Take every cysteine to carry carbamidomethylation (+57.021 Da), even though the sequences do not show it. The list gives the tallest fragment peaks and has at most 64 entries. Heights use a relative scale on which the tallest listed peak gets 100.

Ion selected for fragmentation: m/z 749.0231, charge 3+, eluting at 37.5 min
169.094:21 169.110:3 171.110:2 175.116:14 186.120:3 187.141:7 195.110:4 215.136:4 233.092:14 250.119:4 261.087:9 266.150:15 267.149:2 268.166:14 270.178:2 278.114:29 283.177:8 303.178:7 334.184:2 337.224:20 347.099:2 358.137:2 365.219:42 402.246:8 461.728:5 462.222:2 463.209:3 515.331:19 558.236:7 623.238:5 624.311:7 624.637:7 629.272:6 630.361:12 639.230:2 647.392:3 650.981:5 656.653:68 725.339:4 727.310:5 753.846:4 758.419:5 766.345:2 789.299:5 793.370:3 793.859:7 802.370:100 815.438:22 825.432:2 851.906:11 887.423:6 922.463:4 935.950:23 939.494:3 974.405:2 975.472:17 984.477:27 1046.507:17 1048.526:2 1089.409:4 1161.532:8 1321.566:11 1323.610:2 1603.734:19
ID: YNPPAVPGKCDACGQDLVQR
Confidence: confident
Mods: only the fixed ones
Elemental formula: C94H149N29O31S2
Precursor mass error: +2.6 ppm
Neutral mass: 2244.047 Da
Residues whose order the peaks leave open: Y1-N2, Q19-R20
Labelled peaks: {"250.119": "a(2)", "261.087": "b(2)-17", "266.150": "int. PPA", "268.166": "int. PAV", "278.114": "b(2)", "283.177": "int. PGK", "303.178": "y(2)", "358.137": "b(3)-17", "365.219": "int. PPAV", "402.246": "y(3)", "515.331": "y(4)", "558.236": "int. PGKCD", "624.311": "b(6)-18", "629.272": "int. PGKCDA", "630.361": "y(5)", "656.653": "y(18)^3+", "725.339": "y(12)^2+", "753.846": "y(13)^2+", "758.419": "y(6)", "793.370": "y(14)-18^2+", "793.859": "y(14)-17^2+", "802.370": "y(14)^2+", "815.438": "y(7)", "851.906": "y(15)^2+", "887.423": "y(16)^2+", "935.950": "y(17)^2+", "975.472": "y(8)", "984.477": "y(18)^2+", "1046.507": "y(9)", "1161.532": "y(10)", "1321.566": "y(11)", "1603.734": "y(14)"}

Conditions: The sample was prepared from Moorella thermoacetica ATCC 39073. Conditions of this sample: strain: ATCC 39073; material: spores; treatment: sporulation at 55 °C; medium: meat liver agar; extract: total spore protein extract. The enzyme used for digestion was trypsin. Acquisition details: instrument Exactive Plus, fragmentation HCD.